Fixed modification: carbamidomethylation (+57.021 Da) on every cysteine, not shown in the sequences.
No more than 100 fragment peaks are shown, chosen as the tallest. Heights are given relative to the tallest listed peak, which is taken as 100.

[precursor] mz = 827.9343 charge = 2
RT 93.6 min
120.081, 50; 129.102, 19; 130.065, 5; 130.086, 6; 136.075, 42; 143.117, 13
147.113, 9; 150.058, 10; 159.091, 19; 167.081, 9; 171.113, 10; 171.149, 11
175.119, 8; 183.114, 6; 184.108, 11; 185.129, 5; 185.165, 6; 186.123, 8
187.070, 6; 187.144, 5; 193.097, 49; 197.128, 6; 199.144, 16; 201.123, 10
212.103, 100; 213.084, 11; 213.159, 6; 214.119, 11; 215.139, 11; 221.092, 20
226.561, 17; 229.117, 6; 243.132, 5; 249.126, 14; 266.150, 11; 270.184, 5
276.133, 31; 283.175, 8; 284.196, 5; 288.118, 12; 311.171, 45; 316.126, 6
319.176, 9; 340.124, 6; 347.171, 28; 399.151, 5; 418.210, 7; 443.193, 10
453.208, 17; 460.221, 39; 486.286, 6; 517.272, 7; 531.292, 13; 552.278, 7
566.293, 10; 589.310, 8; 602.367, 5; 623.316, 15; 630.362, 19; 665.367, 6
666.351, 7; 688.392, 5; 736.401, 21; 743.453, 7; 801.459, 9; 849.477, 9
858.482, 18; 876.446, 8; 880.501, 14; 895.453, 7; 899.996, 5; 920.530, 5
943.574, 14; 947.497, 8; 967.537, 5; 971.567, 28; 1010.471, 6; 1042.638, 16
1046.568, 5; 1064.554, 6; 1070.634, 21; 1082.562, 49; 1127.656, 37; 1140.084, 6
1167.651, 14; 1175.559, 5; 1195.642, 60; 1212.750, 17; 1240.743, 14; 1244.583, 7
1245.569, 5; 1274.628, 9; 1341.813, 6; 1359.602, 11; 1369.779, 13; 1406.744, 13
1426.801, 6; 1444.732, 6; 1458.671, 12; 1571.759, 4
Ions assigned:
| m/z | ion |
|---|---|
| 150.06 | y1 +M |
| 249.13 | y2 +V |
| 460.22 | y4 +PN |
| 276.13 | b3 +GAF |
| 347.17 | b4 +A |
| 531.29 | b6 +IA |
| 630.36 | b7 +V |
| 880.50 | b9 +IH |
| 967.54 | b10 +S |
| 1082.56 | b11 +D |
| 1195.64 | b12 +I |
| 1406.74 | b14 +PN |
| 443.19 | y4-NH3 |
| 589.31 | y11-H2O^2+ |
| 1064.55 | b11-H2O |
| 319.18 | a4 |
| 602.37 | a7 |
| 1167.65 | a12 |
| 284.20 | int(IAV) |
| 311.17 | int(PNV) |
| 340.12 | int(HSD) |
| 453.21 | int(IHSD) |
| 120.08 | imm(F) |
Match: GAFAIAVIHSDIPNVM (prob. 0.99)
Modified residues: none
Molecular formula: C75H119N19O21S
Theoretical neutral mass: 1653.8549 Da
Explained intensity: 34%
Bonds covered: 10 of 15
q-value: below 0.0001
Protein: Glutamine--fructose-6-phosphate aminotransferase [isomerizing] (glmS, H9UCB6)
Position in protein: 153-168
Precursor neutral mass: 1653.854 Da
Cleavage: one end was not made by the enzyme
Residues the ladder does not order: G1-F3, I5-A6, I8-H9, P13-N14

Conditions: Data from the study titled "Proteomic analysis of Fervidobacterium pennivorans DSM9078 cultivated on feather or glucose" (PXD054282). In terms of species, the sample is from Fervidobacterium pennivorans DSM 9078. Protein digestion was performed with trypsin. Spectrometer: Orbitrap Exploris 480.